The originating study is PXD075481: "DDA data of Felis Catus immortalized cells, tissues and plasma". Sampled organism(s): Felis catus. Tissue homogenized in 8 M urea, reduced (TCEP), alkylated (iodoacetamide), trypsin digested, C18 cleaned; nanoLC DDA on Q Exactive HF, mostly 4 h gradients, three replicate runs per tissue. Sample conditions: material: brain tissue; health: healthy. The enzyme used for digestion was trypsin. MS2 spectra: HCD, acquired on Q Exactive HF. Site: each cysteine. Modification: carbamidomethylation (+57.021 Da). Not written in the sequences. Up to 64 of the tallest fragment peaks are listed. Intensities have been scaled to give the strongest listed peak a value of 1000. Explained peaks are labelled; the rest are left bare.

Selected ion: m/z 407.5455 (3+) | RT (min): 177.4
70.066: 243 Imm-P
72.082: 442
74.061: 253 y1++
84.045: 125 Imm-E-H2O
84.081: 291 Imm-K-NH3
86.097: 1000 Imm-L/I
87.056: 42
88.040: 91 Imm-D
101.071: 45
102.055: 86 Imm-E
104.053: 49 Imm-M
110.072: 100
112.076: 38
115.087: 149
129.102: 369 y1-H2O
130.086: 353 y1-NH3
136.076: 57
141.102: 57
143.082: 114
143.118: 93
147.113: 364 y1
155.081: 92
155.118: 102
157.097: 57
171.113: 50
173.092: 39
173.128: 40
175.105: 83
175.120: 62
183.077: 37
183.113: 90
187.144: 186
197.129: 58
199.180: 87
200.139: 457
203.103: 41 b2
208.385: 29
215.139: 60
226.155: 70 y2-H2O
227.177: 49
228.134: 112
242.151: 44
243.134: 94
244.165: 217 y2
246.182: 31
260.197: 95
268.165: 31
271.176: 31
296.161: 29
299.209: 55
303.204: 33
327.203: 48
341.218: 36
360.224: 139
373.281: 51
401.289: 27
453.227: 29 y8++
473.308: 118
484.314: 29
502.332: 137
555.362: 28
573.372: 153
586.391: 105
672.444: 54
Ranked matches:
* TTISDKEAMPK	90%
PTMs: none
Molecular formula: C51H89N13O19S
Theoretical neutral mass: 1219.6118 Da
Mass error: +2.3 ppm
Share of listed intensity explained: 46%
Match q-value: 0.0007
Measured neutral mass: 1219.615 Da
Order not shown by the fragments: S4-M9
Probable second peptide in the scan: NIILGGVK, charge 2, m/z 407.26; its peaks: b2 228.134, y2 246.182, y3 303.204, b3 341.218, y4 360.224, y5 473.308, y6 586.391